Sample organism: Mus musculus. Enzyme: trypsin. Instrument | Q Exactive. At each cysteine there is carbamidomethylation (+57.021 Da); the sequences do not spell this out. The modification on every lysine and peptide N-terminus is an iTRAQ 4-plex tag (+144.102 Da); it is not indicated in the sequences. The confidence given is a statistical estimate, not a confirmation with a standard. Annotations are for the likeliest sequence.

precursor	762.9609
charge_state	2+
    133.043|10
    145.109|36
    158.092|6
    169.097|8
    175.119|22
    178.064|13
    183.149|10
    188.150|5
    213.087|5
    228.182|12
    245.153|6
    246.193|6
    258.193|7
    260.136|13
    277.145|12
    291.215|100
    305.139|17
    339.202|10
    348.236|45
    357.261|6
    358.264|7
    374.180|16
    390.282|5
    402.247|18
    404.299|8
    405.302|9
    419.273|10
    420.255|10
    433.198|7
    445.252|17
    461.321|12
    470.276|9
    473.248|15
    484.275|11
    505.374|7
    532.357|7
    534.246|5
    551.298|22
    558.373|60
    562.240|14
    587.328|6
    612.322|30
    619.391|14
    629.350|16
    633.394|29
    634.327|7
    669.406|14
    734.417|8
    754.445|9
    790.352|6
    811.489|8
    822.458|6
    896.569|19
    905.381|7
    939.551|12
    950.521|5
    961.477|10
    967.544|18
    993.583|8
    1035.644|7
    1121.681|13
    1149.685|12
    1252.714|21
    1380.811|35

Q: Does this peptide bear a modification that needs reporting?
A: Negative.

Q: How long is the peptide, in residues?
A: The peptide is 11 residues long.

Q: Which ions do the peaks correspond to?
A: whole tag (145.109); b1 (260.136); y1 (291.215); internal PLQ (339.202); y2 (348.236); b2 (374.180); a3 (445.252); y3 (461.321); b3 (473.248); b7++ (484.275); y4 (558.373); b4-NH3 (612.322); b4 (629.350); y10++ (633.394); y5-NH3 (669.406); precursor-NH3++ (754.445); b6-NH3 (822.458); y7 (896.569); a7 (939.551); b7-NH3 (950.521); b7 (967.544); y8-NH3 (1035.644)

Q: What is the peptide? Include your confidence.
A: DNVRPLQPLGK
How sure: 99%

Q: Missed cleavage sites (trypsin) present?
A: No missed sites.

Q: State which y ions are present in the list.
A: y1, y2, y3, y4, y7 and y10.